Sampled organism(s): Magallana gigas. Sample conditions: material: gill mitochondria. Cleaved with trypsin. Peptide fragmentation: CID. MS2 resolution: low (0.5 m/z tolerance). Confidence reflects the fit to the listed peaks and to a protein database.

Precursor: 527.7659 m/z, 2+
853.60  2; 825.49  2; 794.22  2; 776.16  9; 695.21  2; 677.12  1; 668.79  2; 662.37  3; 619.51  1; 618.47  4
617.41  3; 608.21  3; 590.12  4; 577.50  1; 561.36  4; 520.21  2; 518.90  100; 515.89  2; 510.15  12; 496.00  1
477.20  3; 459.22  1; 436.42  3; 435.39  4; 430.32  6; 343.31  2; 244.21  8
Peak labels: y2 (244.21), y3 (343.31), y4 (430.32), b4-17 (477.20), prec-18^2+ (518.90), y5 (561.36), b5-17 (608.21), y6 (662.37), y7 (825.49)
Possible sequences:
- QTYTMSVPK [firm]
Modified residues: none | Formula: C46H75N11O15S | Monoisotopic mass: 1053.5165 Da | Precursor error: +0.7 ppm | Bond coverage: 6 of 8 | Order taken from the database: Q1-T2, P8-K9